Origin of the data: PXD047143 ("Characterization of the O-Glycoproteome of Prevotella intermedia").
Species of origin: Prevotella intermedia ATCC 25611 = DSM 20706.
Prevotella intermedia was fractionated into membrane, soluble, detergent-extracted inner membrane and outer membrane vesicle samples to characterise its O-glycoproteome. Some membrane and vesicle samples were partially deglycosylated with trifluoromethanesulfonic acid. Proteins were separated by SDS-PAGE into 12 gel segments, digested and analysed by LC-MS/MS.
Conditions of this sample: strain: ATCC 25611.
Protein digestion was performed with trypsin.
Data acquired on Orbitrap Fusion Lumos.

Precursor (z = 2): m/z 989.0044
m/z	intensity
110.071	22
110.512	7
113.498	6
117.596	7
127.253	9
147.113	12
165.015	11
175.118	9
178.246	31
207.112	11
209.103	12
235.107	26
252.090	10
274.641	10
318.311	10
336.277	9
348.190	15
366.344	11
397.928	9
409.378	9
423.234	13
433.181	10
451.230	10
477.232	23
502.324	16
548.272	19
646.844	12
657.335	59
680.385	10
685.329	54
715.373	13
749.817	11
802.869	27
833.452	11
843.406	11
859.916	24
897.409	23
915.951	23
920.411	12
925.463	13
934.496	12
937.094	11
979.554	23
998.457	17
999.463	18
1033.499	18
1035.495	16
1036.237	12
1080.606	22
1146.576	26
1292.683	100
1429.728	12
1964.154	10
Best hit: AYLEAHPDTPHKDEILK (prob. 99%)
PTMs: none
Molecular formula: C89H137N23O28
Share of listed intensity explained: 61%
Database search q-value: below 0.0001
Protein: Zinc ribbon domain-containing protein (CTM58_03635, A0A2M8TTM9)
Observed mass: 1975.994 Da
Order not shown by the fragments: A1-Y2, P7-D8, P10-D13
Peak identities: y1 147.11 | y4 502.32 | y8 979.55 | y9 1080.61 | y11 1292.68 | y11 2+ 646.84 | y12 1429.73 | y12 2+ 715.37 | b2 235.11 | b3 348.19 | b4 477.23 | b5 548.27 | b6 685.33 | b8 897.41 | b9 998.46 | b14 2+ 802.87 | b16 2+ 915.95 | a2 207.11 | a6 657.34 | int(AH) 209.10 | int(LEAH) 451.23 | imm. H 110.07 | b9 isotope 999.46